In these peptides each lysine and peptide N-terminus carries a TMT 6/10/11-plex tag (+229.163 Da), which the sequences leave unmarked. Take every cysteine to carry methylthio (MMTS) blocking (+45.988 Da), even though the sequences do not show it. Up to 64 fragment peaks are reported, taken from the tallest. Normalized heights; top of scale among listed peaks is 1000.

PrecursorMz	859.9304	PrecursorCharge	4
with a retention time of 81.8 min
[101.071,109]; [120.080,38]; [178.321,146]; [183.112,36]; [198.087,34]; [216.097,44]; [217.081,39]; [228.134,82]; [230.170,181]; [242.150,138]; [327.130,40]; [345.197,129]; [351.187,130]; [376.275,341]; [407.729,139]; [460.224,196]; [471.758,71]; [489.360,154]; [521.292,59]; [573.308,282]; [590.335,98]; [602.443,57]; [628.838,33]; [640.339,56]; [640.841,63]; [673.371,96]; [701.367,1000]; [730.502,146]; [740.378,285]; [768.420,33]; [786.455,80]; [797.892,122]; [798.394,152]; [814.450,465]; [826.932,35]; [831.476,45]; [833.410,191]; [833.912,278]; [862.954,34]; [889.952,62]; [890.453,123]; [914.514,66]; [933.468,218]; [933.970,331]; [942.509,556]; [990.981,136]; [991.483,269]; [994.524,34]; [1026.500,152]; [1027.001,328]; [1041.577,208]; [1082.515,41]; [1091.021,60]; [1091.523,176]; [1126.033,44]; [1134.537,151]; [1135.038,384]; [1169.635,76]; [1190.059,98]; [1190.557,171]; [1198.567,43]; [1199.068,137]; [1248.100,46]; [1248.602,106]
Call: N(+0.98)DLQLQVQSEADSLADAEERCDQLIK
Conf.: 99%
Other contenders: nothing close
Modified residues: deamidation on N1
Elemental formula: C137[13C]8H240N36[15N]2O53S2
Monoisotopic mass: 3435.6903 Da
Error: +0.6 ppm
Backbone bonds with an ion: 22 of 25
Protein match: Myosin-1 (Myh1, Q5SX40)
Position in protein: 892-917
Organism: Mus musculus
Precursor neutral mass: 3435.692 Da
Residues the ladder does not order: A17-E18, E19-R20, C21-D22
Labelled peaks: y1 376.28; y2 489.36; y3 602.44; y4 730.50; y6 994.52; y8 2+ 640.34; y10 2+ 740.38; y11 2+ 797.89; y12 2+ 833.41; y13 2+ 889.95; y14 2+ 933.47; y15 2+ 990.98; y16 2+ 1026.50; y17 2+ 1091.02; y18 2+ 1134.54; y19 2+ 1198.57; y20 2+ 1248.10; b1 345.20; b2 460.22; b3 573.31; b4 701.37; b5 814.45; b6 942.51; b7 1041.58; b8 1169.64; y17-NH3 2+ 1082.52; y18-NH3 2+ 1126.03; y19-NH3 2+ 1190.06; a4 673.37; a5 786.46; a6 914.51; int. QS-H2O 198.09; int. QS 216.10; int. SE 217.08; int. QV 228.13; int. LQ 242.15; imm(Q) 101.07; cleaved tag 230.17; y8 2+ iso1 640.84; y11 2+ iso1 798.39; y12 2+ iso1 833.91; y13 2+ iso1 890.45; y14 2+ iso1 933.97; y15 2+ iso1 991.48; y16 2+ iso1 1027.00; y18 2+ iso1 1135.04; y19-NH3 2+ iso1 1190.56; y20 2+ iso1 1248.60

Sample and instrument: Taxonomy: Mus musculus. The study asks how the natural compound Corylin delays aging in mice, using proteome, phosphoproteome and lysine acetylome profiling of quadriceps, kidney and liver from male and female mice. Young, aged, and aged Corylin-treated mice are compared, with samples multiplexed by TMT 10-plex labeling alongside a pooled reference channel. These runs are the phosphoproteome part. Recorded for this sample: strain: C57BL/6J; material: quadriceps muscle; extract: TiO2 phosphopeptide enrichment (acetyl-lysine flow-through); sex: female; mixed groups: young, aged, aged + Corylin, pooled reference. Protease for the digest: trypsin. Acquired on Orbitrap Fusion Lumos.